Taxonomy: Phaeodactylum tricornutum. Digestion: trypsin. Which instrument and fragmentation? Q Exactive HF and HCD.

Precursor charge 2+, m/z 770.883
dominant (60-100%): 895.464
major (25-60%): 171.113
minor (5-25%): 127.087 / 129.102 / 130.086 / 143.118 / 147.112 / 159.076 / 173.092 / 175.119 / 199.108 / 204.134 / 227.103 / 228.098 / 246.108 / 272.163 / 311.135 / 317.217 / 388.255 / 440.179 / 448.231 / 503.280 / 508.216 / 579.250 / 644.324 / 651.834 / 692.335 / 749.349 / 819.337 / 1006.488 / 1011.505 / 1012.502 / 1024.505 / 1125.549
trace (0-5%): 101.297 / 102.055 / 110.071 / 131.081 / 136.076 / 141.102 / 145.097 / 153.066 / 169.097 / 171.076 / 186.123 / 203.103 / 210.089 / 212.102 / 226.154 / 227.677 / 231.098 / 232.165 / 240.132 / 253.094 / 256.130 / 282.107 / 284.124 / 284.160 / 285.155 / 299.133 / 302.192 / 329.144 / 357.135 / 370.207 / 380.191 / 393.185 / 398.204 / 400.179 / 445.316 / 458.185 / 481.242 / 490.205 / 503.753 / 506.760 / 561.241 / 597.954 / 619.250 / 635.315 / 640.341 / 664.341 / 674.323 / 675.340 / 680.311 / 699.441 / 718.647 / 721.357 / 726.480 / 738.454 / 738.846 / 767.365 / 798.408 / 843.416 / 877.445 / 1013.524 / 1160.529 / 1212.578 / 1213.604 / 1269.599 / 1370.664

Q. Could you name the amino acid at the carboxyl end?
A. Lysine (K)

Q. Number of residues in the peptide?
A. Its length is 16 residues.

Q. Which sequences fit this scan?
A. VATGSTEPGTHDALGK, probability 0.99

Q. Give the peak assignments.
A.
  102.055 imm. E
  110.071 imm. H
  129.102 y1-H2O+
  130.086 y1-NH3+
  131.081 int(TG-CO)
  143.118 a2+
  145.097 int(AT-CO)
  147.112 y1+
  159.076 int(TG)
  171.113 b2+
  173.092 int(AT)
  186.123 y2-H2O+
  199.108 int(EP-CO)
  203.103 int(TE-CO)
  204.134 y2+
  227.103 int(EP)
  228.098 int(TGS-H2O)
  231.098 int(TE)
  246.108 int(TGS)
  253.094 int(HD)
  256.130 int(PGT)
  272.163 b3+
  284.124 int(EPG)
  317.217 y3+
  388.255 y4+
  393.185 int(PGTH)
  398.204 b5-H2O+
  448.231 y9++
  503.280 y5+
  503.753 y10-H2O++
  508.216 int(PGTHD)
  579.250 int(PGTHDA)
  635.315 y13++
  640.341 y6+
  721.357 y15++
  798.408 y8+
  877.445 y9-H2O+
  895.464 y9+
  1006.488 y10-H2O+
  1024.505 y10+
  1125.549 y11+
  1212.578 y12+
  1269.599 y13+
  1370.664 y14+

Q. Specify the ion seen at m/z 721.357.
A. At m/z 721.357 the ion is y15++, which denotes the last 15 residues (ATGSTEPGTHDALGK), charge 2+.

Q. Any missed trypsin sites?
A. Count: 0.

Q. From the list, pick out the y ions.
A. y1, y2, y3, y4, y5, y6, y8, y9, y10, y11, y12, y13, y14 and y15.

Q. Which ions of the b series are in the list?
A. b2 and b3.